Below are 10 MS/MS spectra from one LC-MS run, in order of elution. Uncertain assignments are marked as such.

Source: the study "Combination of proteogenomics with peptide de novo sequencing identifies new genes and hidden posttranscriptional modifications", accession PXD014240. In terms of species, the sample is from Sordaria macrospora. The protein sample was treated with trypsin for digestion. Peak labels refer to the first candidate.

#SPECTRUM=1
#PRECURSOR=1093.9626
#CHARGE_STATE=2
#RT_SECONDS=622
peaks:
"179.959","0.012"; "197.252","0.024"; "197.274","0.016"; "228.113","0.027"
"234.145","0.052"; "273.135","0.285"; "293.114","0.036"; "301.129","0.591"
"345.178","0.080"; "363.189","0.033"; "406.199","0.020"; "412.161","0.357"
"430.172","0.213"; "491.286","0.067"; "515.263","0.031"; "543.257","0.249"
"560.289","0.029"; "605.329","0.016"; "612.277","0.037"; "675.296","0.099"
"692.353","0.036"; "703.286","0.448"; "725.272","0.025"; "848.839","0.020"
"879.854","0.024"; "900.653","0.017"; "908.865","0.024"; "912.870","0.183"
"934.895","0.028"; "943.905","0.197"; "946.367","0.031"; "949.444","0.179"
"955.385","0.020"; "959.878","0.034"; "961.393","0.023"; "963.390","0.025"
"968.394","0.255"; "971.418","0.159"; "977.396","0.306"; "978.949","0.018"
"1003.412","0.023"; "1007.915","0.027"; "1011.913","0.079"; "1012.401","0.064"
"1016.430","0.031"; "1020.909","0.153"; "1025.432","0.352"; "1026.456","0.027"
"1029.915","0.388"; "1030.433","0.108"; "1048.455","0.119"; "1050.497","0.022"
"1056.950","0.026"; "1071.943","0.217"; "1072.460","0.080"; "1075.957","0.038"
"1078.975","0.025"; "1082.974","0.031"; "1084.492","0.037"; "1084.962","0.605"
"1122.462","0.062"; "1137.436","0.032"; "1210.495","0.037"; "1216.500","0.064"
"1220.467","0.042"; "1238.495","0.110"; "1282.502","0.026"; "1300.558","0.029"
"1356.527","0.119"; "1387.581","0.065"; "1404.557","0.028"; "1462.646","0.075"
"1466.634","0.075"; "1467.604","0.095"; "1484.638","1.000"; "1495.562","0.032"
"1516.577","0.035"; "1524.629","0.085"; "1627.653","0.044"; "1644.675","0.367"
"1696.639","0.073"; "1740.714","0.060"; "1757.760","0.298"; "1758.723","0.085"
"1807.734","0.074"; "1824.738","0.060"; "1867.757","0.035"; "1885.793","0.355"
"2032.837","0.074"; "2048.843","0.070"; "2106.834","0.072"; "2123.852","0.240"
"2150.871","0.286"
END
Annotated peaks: none made
Top candidate: no peptide assigned

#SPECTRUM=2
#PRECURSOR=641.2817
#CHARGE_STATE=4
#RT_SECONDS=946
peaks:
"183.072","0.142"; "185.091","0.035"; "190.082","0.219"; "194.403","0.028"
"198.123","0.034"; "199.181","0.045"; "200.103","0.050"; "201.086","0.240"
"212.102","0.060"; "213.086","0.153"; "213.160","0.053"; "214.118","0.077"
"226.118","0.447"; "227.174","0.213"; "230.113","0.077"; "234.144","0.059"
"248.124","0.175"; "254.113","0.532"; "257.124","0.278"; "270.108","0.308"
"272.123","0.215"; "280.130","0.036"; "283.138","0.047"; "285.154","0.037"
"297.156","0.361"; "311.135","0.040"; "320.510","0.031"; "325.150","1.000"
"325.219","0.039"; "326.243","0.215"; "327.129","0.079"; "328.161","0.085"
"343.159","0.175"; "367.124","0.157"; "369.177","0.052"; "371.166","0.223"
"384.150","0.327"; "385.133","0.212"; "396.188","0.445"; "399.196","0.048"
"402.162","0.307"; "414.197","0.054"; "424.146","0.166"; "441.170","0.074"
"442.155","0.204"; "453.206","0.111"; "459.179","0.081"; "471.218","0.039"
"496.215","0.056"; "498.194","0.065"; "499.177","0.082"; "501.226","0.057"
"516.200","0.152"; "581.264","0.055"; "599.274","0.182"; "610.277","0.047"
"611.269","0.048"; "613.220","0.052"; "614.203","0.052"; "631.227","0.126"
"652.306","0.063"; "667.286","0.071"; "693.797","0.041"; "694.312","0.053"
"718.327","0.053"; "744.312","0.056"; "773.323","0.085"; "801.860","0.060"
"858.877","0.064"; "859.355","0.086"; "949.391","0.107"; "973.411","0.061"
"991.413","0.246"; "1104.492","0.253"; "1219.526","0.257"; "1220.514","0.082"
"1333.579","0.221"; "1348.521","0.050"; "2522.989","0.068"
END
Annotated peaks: 190.08 [y2 +GN], 402.16 [y4 +PD], 459.18 [y5 +G], 516.20 [y6 +G], 631.23 [y7 +N[Deamidated]], 744.31 [y8 +I], 201.09 [b2 +EA], 272.12 [b3 +A], 343.16 [b4 +A], 414.20 [b5 +A], 471.22 [b6 +G], 599.27 [b7 +Q], 384.15 [y4-H2O], 385.13 [y4-NH3], 441.17 [y5-H2O], 442.16 [y5-NH3], 498.19 [y6-H2O], 499.18 [y6-NH3], 613.22 [y7-H2O], 614.20 [y7-NH3], 973.41 [y20-H2O++], 254.11 [b3-H2O], 325.15 [b4-H2O], 396.19 [b5-H2O], 453.21 [b6-H2O], 581.26 [b7-H2O], 652.31 [b8-H2O], 185.09 [int. PD-CO], 200.10 [int. QA], 212.10 [int. GGP], 213.09 [int. PD], 214.12 [int. AAA], 230.11 [int. AGT], 257.12 [int. AGQ], 270.11 [int. GPD], 285.15 [int. AAAA], 327.13 [int. N[Deamidated]GGP], 328.16 [int. AAGQ]
Top candidate: EAAAAGQAGTPTTSHSHQDIN[Deamidated]GGPDGN - high, 99%

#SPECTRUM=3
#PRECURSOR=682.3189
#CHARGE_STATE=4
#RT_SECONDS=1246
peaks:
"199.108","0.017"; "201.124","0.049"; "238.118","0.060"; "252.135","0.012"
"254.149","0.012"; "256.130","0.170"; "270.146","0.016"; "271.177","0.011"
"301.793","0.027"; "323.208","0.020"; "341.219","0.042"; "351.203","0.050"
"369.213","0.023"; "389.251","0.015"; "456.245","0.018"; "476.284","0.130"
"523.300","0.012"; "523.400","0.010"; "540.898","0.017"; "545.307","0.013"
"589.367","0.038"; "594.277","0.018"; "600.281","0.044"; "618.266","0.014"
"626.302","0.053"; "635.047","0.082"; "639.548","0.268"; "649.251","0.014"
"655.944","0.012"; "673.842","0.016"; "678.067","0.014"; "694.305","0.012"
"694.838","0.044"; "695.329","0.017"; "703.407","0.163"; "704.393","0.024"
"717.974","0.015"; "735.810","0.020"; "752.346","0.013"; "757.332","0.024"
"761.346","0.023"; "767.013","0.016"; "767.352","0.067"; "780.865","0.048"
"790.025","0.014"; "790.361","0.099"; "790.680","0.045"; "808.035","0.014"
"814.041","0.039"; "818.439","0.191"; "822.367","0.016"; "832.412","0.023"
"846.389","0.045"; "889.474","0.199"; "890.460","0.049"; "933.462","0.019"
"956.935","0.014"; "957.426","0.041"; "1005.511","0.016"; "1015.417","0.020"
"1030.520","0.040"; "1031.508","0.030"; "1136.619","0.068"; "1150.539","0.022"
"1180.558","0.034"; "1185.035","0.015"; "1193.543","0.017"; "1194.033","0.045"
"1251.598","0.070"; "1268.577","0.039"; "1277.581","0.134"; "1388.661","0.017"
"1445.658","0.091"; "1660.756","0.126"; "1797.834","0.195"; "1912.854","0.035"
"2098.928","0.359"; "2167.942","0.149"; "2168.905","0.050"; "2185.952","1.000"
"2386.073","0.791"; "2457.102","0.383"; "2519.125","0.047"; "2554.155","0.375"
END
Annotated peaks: 389.25 [y3 +TLR], 476.28 [y4 +S], 589.37 [y5 +L], 703.41 [y6 +N], 818.44 [y7 +D], 889.47 [y8 +A], 1180.56 [y11 +N[Ammonia-loss]GH], 1251.60 [y12 +A], 626.30 [y12++], 1388.66 [y13 +H], 694.84 [y13++], 1660.76 [y16 +TNG], 1797.83 [y17 +H], 1912.85 [y18 +D], 956.94 [y18++], 2098.93 [y20 +GE], 2185.95 [y21 +S], 767.01 [y22+++ +L], 2386.07 [y23 +S], 1193.54 [y23++], 2457.10 [y24 +A], 2554.16 [y25 +P], 1277.58 [y25++], 270.15 [b3 +ATP], 822.37 [b17++], 271.18 [y2-NH3], 2167.94 [y21-H2O], 2168.91 [y21-NH3], 1185.04 [y23-NH3++], 1268.58 [y25-H2O++], 252.14 [b3-H2O], 678.07 [precursor-NH3++++], 199.11 [int. TP], 201.12 [int. SL], 238.12 [int. PAS-H2O], 256.13 [int. PAS], 369.21 [int. PASL], 456.25 [int. PASLS]
Top candidate: ATPASLSGEDHTNGHAN[Ammonia-loss]GHADNLSTLR - medium, 70%

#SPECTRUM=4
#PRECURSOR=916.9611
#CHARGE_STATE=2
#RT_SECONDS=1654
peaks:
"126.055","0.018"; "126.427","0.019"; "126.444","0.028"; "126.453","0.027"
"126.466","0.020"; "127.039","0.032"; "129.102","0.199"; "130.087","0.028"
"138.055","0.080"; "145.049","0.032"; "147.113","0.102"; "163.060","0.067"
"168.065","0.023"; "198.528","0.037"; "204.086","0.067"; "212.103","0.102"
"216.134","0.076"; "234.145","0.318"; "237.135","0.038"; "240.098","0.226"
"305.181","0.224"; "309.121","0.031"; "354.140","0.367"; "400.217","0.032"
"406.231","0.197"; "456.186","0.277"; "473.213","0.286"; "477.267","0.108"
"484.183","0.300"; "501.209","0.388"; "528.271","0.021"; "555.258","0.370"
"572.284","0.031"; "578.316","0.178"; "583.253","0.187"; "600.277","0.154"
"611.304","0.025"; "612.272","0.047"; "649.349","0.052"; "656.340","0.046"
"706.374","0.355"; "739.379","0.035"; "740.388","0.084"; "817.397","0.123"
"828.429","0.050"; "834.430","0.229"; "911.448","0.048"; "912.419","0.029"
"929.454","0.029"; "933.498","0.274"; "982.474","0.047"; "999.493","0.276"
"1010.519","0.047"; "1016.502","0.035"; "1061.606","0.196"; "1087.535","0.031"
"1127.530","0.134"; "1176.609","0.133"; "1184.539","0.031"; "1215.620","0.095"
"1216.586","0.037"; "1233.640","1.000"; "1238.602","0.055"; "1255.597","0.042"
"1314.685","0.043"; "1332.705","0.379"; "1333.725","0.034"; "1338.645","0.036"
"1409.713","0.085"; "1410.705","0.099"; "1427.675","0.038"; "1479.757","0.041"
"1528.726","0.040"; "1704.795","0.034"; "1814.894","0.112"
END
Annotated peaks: 147.11 [y1 +K], 234.15 [y2 +S], 305.18 [y3 +A], 406.23 [y4 +T], 477.27 [y5 +A], 578.32 [y6 +T], 649.35 [y7 +A], 706.37 [y8 +G], 834.43 [y9 +Q], 933.50 [y10 +V], 1061.61 [y11 +K], 1176.61 [y12 +D], 1233.64 [y13 +G], 1332.71 [y14 +V], 1479.76 [y15 +F], 740.39 [y15++], 240.10 [b3 +N[Ammonia-loss]AA], 354.14 [b4 +N], 501.21 [b5 +F], 600.28 [b6 +V], 999.49 [b10], 1127.53 [b11 +Q], 1255.60 [b13 +GA], 1427.68 [b15 +TA], 1528.73 [b16 +T], 129.10 [y1-H2O], 130.09 [y1-NH3], 216.13 [y2-H2O], 817.40 [y9-NH3], 1215.62 [y13-H2O], 1314.69 [y14-H2O], 484.18 [b5-NH3], 583.25 [b6-NH3], 982.47 [b10-NH3], 1238.60 [b13-NH3], 1338.65 [b14-H2O], 212.10 [a3], 473.21 [a5], 572.28 [a6], 400.22 [int. VGDK]
Top candidate: N[Ammonia-loss]AANFVGDKVQGATATASK - medium, 70%

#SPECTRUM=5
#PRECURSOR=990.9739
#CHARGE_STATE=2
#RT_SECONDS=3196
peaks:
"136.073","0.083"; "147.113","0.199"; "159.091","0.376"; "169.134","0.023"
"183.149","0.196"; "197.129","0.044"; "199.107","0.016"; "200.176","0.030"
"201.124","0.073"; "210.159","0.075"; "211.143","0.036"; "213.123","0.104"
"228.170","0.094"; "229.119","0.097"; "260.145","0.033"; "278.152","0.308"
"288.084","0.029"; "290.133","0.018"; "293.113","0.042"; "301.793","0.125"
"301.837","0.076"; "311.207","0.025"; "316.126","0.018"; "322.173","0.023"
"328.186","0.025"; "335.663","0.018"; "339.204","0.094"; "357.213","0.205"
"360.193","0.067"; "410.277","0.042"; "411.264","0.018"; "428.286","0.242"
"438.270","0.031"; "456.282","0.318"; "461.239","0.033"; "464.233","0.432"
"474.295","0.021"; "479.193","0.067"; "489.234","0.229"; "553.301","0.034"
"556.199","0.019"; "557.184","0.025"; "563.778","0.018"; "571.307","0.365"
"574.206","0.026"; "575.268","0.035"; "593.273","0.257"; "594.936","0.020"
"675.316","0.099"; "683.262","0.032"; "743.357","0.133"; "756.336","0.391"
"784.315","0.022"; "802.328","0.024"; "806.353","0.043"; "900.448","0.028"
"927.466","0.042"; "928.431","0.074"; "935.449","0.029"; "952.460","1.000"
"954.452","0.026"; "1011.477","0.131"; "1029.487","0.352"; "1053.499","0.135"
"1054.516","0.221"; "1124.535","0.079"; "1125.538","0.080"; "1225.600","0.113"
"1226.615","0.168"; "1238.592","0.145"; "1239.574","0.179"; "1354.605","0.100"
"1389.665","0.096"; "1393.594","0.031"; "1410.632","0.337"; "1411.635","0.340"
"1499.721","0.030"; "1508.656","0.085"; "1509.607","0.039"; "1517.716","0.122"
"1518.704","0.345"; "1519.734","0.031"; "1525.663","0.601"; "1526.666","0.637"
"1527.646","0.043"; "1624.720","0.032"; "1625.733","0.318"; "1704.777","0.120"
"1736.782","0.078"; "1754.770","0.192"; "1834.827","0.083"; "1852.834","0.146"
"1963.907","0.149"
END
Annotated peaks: 147.11 [y1 +K], 278.15 [y2 +M], 464.23 [y3 +W], 593.27 [y4 +E], 756.34 [y5 +Y], 952.46 [y7 +PV], 1053.50 [y8 +T], 1124.54 [y9 +A], 1238.59 [y10 +N], 1410.63 [y12 +GD], 1525.66 [y13 +N[Deamidated]], 1624.72 [y14 +V], 1852.83 [y16 +VE], 228.17 [b2 +KV], 357.21 [b3 +E], 456.28 [b4 +V], 571.31 [b5 +N[Deamidated]], 743.36 [b7 +GD], 928.43 [b9 +NA], 1029.49 [b10 +T], 563.78 [b11++ +P], 1225.60 [b12 +V], 1517.72 [b14 +YE], 1834.83 [b16 +WM], 260.15 [y2-H2O], 575.27 [y4-H2O], 1393.59 [y12-NH3], 1508.66 [y13-NH3], 210.16 [b2-H2O], 211.14 [b2-NH3], 339.20 [b3-H2O], 438.27 [b4-H2O], 553.30 [b5-H2O], 1011.48 [b10-H2O], 1499.72 [b14-H2O], 200.18 [a2], 428.29 [a4], 169.13 [int. PV-CO], 197.13 [int. PV], 199.11 [int. TP], 201.12 [int. VE-CO], 229.12 [int. VE], 288.08 [int. N[Deamidated]GD], 293.11 [int. YE], 316.13 [int. EW], 328.19 [int. VEV], 360.19 [int. PVY], 461.24 [int. TPVY], 479.19 [int. YEW], 489.23 [int. PVYE], 675.32 [int. PVYEW], 806.35 [int. PVYEWM], 136.07 [imm(Y)], 159.09 [imm(W)], 1125.54 [y9 isotope], 1411.64 [y12 isotope], 1526.67 [y13 isotope]
Top candidate: KVEVN[Deamidated]GDNATPVYEWMK - high, 99%

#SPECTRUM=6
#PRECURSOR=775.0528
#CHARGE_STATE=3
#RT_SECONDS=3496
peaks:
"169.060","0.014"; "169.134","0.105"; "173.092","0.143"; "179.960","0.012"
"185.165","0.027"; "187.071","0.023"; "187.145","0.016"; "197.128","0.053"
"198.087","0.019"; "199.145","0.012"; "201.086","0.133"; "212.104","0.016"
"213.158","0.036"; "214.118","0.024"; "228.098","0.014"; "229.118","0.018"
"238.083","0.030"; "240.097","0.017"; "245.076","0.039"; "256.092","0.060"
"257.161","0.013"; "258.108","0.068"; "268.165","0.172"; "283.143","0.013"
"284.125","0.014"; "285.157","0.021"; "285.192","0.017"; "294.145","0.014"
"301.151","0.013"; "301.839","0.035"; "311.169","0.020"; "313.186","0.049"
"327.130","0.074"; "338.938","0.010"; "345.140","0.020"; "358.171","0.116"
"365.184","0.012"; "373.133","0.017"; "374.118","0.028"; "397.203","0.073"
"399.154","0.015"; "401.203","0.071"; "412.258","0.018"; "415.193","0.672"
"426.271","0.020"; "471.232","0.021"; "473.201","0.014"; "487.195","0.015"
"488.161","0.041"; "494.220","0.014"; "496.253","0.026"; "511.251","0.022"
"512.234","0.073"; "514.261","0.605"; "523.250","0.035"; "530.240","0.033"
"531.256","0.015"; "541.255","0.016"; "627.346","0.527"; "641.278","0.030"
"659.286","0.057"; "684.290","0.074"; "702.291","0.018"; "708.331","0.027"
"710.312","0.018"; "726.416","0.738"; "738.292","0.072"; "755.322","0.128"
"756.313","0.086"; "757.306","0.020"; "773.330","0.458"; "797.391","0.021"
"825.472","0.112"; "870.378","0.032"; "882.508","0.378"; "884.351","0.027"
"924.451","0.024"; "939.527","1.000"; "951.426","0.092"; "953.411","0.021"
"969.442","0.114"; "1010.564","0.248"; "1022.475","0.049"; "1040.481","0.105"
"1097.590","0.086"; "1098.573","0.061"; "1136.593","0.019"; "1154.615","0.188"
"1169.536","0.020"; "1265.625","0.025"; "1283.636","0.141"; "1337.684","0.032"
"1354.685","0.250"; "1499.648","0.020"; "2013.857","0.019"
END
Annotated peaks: 301.15 [y3 +N[Ammonia-loss]GK], 358.17 [y4 +G], 415.19 [y5 +G], 514.26 [y6 +V], 627.35 [y7 +I], 726.42 [y8 +V], 825.47 [y9 +V], 882.51 [y10 +G], 939.53 [y11 +G], 1010.56 [y12 +A], 1097.59 [y13 +S], 1154.62 [y14 +G], 1283.64 [y15 +E], 1354.69 [y16 +A], 173.09 [b2 +AT], 401.20 [b4 +ID], 530.24 [b5 +E], 659.29 [b6 +E], 773.33 [b7 +N], 870.38 [b8 +P], 969.44 [b9 +V], 1040.48 [b10 +A], 1169.54 [b11 +E], 284.13 [y3-NH3], 1136.59 [y14-H2O], 1265.63 [y15-H2O], 1337.68 [y16-NH3], 268.17 [b3-H2O], 512.23 [b5-H2O], 641.28 [b6-H2O], 755.32 [b7-H2O], 756.31 [b7-NH3], 951.43 [b9-H2O], 1022.48 [b10-H2O], 169.06 [int. EG-H2O], 169.13 [int. PV-CO], 185.17 [int. VI-CO], 187.07 [int. EG], 197.13 [int. PV], 199.15 [int. VV], 201.09 [int. AE], 212.10 [int. NP], 213.16 [int. VI], 214.12 [int. GGV], 229.12 [int. ID], 240.10 [int. AEG-H2O], 245.08 [int. DE], 258.11 [int. AEG], 285.16 [int. AGGV], 311.17 [int. NPV], 313.19 [int. GGVV], 345.14 [int. AEGS], 373.13 [int. EEN], 374.12 [int. DEE], 488.16 [int. DEEN]
Top candidate: ATIDEENPVAEGSAGGVVIVGGN[Ammonia-loss]GK - medium, 75%

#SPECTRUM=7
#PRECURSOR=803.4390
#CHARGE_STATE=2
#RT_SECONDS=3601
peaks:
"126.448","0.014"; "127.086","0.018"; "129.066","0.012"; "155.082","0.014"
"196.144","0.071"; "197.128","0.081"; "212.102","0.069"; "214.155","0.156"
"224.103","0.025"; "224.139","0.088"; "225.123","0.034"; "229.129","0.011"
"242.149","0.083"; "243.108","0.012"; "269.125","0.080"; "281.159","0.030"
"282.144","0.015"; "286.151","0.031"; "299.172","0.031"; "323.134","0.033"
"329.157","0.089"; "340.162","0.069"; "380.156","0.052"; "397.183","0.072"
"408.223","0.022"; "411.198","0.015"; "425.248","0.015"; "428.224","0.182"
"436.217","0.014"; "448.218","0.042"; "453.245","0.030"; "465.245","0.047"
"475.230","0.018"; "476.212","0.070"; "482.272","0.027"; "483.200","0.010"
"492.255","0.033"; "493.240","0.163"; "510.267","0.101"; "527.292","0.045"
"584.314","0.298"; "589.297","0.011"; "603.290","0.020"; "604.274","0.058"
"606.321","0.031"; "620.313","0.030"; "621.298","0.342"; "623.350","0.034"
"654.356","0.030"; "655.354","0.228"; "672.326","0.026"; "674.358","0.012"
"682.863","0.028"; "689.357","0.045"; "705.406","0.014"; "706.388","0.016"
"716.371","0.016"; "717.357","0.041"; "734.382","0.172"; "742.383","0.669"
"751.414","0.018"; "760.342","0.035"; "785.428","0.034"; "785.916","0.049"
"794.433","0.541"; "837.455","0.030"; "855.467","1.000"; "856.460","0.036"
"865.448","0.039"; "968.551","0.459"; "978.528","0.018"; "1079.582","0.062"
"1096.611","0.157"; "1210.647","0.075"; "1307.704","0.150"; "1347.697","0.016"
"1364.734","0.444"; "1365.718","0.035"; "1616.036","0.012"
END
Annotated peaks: 329.16 [y3 +D[Dehydrated]GR], 428.22 [y4 +V], 527.29 [y5 +V], 584.31 [y6 +G], 655.35 [y7 +A], 742.38 [y8 +S], 855.47 [y9 +L], 968.55 [y10 +I], 1096.61 [y11 +Q], 1210.65 [y12 +N], 1307.70 [y13 +P], 654.36 [y13++], 1364.73 [y14 +G], 682.86 [y14++], 242.15 [b2 +QL], 299.17 [b3 +G], 510.27 [b5 +PN], 751.41 [b7 +QI], 1079.58 [b11], 411.20 [y4-NH3], 837.46 [y9-H2O], 1347.70 [y14-NH3], 674.36 [y14-NH3++], 224.14 [b2-H2O], 225.12 [b2-NH3], 281.16 [b3-H2O], 282.14 [b3-NH3], 492.26 [b5-H2O], 493.24 [b5-NH3], 620.31 [b6-H2O], 621.30 [b6-NH3], 734.38 [b7-NH3], 214.16 [a2], 482.27 [a5], 794.43 [precursor-H2O++], 127.09 [int. GP-CO], 129.07 [int. AG], 155.08 [int. GP], 212.10 [int. PN], 243.11 [int. NQ], 269.13 [int. GPN], 340.16 [int. PNQ], 397.18 [int. GPNQ], 453.25 [int. PNQI]
Top candidate: QLGPNQILSAGVVD[Dehydrated]GR - fairly high, 85%

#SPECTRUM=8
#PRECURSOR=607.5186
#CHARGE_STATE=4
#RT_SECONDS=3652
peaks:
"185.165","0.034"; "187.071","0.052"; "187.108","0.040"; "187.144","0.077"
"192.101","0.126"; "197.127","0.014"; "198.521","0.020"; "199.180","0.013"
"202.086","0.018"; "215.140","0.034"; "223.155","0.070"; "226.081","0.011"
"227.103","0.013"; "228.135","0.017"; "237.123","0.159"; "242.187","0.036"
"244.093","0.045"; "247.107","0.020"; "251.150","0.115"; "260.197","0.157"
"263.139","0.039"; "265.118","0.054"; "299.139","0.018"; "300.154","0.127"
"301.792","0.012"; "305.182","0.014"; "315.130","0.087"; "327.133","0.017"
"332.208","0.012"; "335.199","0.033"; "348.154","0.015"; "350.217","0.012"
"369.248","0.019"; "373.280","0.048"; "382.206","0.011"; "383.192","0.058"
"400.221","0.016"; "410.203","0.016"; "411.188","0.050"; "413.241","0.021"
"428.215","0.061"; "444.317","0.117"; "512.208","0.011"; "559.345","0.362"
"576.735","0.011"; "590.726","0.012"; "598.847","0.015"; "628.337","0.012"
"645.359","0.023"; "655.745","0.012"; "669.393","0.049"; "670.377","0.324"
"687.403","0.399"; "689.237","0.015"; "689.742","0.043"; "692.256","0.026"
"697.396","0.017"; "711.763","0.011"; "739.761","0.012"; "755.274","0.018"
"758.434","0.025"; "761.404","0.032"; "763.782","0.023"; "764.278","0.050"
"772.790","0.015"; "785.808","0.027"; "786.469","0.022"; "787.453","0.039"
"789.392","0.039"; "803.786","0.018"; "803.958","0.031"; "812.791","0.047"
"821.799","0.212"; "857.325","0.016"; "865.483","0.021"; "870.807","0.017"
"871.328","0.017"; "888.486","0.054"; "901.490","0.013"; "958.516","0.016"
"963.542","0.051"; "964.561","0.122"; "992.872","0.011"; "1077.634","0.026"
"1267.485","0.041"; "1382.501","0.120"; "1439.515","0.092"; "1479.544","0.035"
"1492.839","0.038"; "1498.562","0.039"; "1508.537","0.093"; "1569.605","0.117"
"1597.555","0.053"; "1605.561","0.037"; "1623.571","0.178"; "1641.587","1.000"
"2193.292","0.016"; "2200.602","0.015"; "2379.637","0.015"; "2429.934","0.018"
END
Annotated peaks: 260.20 [y2 +LK], 373.28 [y3 +L], 187.14 [y3++], 444.32 [y4 +A], 559.35 [y5 +D], 687.40 [y6 +Q], 786.47 [y7 +V], 901.49 [y8 +D], 265.12 [b2 +YT], 1267.49 [b10], 1382.50 [b11 +D], 1439.52 [b12 +G], 1641.59 [b14 +SD], 242.19 [y2-H2O], 669.39 [y6-H2O], 670.38 [y6-NH3], 335.20 [y6-H2O++], 247.11 [b2-H2O], 348.15 [b3-H2O], 1508.54 [b13-H2O], 1623.57 [b14-H2O], 237.12 [a2], 187.07 [int. DA], 228.14 [int. LN], 244.09 [int. QD], 300.15 [int. DAL], 315.13 [int. QDA], 413.24 [int. DALL], 428.22 [int. QDAL]
Top candidate: YTTYELNQESDGSDVQDALLK and a calcium ion in place of two protons (+37.947 Da), position not fixed by the fragments - fairly high, 90%

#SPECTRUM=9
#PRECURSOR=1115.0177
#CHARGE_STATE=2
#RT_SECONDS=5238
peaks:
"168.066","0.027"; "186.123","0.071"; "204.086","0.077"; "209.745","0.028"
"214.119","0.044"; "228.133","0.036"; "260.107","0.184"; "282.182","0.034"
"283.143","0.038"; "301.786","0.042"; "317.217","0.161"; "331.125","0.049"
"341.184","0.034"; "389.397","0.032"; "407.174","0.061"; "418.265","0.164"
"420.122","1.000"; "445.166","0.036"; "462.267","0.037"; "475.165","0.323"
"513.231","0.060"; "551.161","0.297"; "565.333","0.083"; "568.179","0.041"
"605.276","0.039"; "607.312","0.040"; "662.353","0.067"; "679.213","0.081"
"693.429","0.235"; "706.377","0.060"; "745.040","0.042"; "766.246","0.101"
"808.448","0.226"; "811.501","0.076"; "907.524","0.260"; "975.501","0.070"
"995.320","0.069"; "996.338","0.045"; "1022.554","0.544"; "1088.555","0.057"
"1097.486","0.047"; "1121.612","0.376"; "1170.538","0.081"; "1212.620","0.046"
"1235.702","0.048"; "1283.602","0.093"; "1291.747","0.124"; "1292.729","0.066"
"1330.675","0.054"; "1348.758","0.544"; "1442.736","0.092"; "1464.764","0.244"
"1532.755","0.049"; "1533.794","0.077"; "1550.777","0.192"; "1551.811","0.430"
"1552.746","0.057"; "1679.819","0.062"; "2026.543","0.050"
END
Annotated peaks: 317.22 [y3 +GLK], 418.27 [y4 +T], 565.33 [y5 +F], 693.43 [y6 +K], 808.45 [y7 +D], 907.52 [y8 +V], 1022.55 [y9 +D], 1121.61 [y10 +V], 1291.75 [y12 +GL], 1348.76 [y13 +G], 1550.78 [y15 +SD], 420.12 [b3 +C[Pyro-carbamidomethyl]EF], 551.16 [b4 +M], 679.21 [b5 +Q], 766.25 [b6 +S], 995.32 [b9 +DGG], 1533.79 [y15-NH3], 228.13 [int. GGL], 260.11 [int. MQ], 331.13 [int. QSD], 407.17 [int. FMQ]
Top candidate: C[Pyro-carbamidomethyl]EFMQSDGGLVDVDKFTGLK - medium, 70%

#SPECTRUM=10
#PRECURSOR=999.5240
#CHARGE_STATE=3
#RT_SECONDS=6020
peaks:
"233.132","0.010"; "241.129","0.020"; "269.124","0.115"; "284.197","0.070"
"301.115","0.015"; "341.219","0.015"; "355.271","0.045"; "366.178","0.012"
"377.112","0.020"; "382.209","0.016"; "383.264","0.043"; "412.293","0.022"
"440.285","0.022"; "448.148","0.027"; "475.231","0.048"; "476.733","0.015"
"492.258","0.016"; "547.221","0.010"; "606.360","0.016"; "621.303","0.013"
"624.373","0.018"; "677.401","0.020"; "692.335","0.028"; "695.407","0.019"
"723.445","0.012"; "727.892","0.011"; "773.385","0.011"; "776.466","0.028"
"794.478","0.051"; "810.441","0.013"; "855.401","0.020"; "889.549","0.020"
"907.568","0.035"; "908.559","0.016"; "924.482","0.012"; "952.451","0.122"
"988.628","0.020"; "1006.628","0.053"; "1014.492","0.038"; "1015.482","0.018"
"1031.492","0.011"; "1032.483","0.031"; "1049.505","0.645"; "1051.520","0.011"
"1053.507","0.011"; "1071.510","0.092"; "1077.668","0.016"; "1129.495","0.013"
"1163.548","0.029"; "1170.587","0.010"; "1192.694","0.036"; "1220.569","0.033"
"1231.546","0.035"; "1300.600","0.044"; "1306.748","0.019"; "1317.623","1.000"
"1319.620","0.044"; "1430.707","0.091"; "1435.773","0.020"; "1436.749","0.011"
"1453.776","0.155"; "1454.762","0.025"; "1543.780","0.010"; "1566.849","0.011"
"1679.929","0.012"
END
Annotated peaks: 492.26 [y3 +W[Dioxidation]VR], 621.30 [y4 +E], 692.34 [y5 +A], 855.40 [y6 +Y], 952.45 [y7 +P], 476.73 [y7++], 1049.51 [y8 +P], 1163.55 [y9 +N], 1220.57 [y10 +G], 1317.62 [y11 +P], 1430.71 [y12 +L], 1543.78 [y13 +I], 284.20 [b3 +LGL], 383.26 [b4 +V], 440.29 [b5 +G], 695.41 [b8 +PGT], 794.48 [b9 +V], 907.57 [b10 +L], 1006.63 [b11 +V], 1077.67 [b12 +A], 1192.69 [b13 +D], 1306.75 [b14 +N], 1453.78 [b15 +M[Oxidation]], 1566.85 [b16 +I], 1679.93 [b17 +L], 475.23 [y3-NH3], 1031.49 [y8-H2O], 1032.48 [y8-NH3], 1300.60 [y11-NH3], 677.40 [b8-H2O], 776.47 [b9-H2O], 889.55 [b10-H2O], 988.63 [b11-H2O], 1435.77 [b15-H2O], 1436.75 [b15-NH3], 355.27 [a4], 412.29 [a5], 269.12 [int. PGN], 301.12 [int. ADN], 366.18 [int. PGNP], 377.11 [int. DNM[Oxidation]], 382.21 [int. LPGN], 448.15 [int. ADNM[Oxidation]]
Top candidate: LGLVGPGTVLVADNM[Oxidation]ILPGNPPYAEW[Dioxidation]VR - fairly high, 85%